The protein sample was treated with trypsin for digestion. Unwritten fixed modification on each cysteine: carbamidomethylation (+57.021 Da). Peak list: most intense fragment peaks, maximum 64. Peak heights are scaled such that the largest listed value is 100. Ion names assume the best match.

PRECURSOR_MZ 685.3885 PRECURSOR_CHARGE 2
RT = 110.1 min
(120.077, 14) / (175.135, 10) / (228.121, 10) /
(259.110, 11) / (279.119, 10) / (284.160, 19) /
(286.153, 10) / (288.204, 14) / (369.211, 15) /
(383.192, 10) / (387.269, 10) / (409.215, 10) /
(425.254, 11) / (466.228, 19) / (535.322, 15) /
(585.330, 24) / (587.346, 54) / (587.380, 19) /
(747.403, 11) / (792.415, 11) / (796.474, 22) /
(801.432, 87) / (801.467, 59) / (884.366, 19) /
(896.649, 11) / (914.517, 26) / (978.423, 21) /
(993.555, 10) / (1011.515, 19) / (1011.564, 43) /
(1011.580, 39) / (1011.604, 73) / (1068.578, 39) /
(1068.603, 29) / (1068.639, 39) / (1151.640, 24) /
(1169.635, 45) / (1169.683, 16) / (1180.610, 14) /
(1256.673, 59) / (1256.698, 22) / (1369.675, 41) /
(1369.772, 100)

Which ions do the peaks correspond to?
288.204 y2; 387.269 y3; 587.346 y5; 801.432 y7; 914.517 y8; 1011.580 y9; 1068.603 y10; 1169.635 y11; 585.330 y11++; 1256.673 y12; 993.555 y9-H2O; 1151.640 y11-H2O; 284.160 b3-H2O; 369.211 int TGPI; 383.192 int GPID

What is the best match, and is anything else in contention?
ISTGPIDVAEVLR
Confidence: near certain

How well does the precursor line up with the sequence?
Theoretical m/z = 685.3879, thus error = +0.9 ppm.

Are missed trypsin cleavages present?
None.